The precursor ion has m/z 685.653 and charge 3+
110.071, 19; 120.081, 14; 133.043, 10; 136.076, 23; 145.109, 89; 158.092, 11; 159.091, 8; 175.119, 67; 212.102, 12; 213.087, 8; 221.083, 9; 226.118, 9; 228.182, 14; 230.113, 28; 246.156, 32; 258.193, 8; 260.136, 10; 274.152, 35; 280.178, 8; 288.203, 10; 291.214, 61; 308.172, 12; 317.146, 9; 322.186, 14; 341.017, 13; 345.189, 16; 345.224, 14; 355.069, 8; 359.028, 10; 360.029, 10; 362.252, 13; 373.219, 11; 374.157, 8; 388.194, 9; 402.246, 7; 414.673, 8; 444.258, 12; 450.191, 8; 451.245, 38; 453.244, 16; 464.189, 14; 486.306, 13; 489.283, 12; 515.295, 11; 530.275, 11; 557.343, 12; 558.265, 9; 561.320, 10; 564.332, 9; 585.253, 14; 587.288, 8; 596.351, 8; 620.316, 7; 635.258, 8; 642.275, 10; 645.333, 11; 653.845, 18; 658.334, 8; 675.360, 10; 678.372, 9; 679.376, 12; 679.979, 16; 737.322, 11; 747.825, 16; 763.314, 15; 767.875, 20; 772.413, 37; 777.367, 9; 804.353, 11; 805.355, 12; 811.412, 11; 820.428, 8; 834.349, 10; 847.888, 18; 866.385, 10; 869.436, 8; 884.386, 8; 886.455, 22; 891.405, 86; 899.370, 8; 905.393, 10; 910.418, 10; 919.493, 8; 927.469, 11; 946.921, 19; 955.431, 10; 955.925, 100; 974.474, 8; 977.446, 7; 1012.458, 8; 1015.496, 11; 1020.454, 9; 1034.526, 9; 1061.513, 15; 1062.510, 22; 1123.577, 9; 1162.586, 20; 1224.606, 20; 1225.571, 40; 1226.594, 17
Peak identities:
| m/z | ion |
|---|---|
| 175.119 | y1+ |
| 288.203 | y2+ |
| 561.320 | y4+ |
| 675.360 | y5+ |
| 772.413 | y6+ |
| 886.455 | y7+ |
| 767.875 | y14++ |
| 847.888 | y15++ |
| 891.405 | y16++ |
| 274.152 | b1+ |
| 635.258 | b5+ |
| 763.314 | b6+ |
| 834.349 | b7+ |
| 905.393 | b8+ |
| 158.092 | y1-NH3+ |
| 658.334 | y5-NH3+ |
| 869.436 | y7-NH3+ |
| 1020.454 | y8-NH3+ |
| 246.156 | a1+ |
| 679.979 | p-NH3+++ |
| 133.043 | immonium C(cam) |
| 145.109 | tag ion |
Proposed peptide: [iTRAQ4plex]-ESC[Carbamidomethyl]GGQAAIENPNLC[Carbamidomethyl]LR with a sodium ion in place of a proton (+21.982 Da); the site is not settled (90%)
Protein match: Transmembrane protein 190 (Tmem190, Q9D2E9); Protein's organism: Mus musculus

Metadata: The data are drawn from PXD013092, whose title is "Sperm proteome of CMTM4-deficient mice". Derived from Mus musculus. The sample: material: sperm; itraq mix: Cmtm4 knockout and wild type. The enzyme used for digestion was trypsin. Which instrument? Q Exactive.